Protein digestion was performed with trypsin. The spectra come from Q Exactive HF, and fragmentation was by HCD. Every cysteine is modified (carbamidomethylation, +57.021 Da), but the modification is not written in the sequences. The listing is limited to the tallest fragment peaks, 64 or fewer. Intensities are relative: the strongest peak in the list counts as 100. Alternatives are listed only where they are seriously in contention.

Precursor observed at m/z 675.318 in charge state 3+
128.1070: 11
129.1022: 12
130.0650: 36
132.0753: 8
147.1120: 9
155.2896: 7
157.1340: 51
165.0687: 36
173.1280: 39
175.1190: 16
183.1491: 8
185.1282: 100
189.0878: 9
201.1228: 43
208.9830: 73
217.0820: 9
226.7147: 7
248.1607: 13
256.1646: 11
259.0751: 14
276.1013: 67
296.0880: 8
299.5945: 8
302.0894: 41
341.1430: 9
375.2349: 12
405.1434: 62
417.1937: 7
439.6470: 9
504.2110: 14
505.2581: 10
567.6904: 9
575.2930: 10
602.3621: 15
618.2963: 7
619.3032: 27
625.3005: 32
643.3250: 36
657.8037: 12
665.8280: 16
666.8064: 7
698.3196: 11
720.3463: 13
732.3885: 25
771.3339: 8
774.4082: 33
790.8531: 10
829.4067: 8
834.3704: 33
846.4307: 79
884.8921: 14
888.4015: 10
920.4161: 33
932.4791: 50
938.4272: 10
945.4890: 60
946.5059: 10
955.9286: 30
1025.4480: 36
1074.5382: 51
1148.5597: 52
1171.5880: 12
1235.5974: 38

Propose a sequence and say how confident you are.
IAATSANCPISAM(ox)SNDEKK
Est. probability: 0.99

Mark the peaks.
129.1022	y1-H2O
147.1120	y1
157.1340	a2
185.1282	b2
256.1646	b3
618.2963	y11++
698.3196	y12++
720.3463	y6
771.3339	b8-H2O
790.8531	y14++
834.3704	y15++
884.8921	y16++
920.4161	y17++
938.4272	y8
955.9286	y18++
1025.4480	y9
1074.5382	y10-CH4SO
1171.5880	y11-CH4SO
1235.5974	y11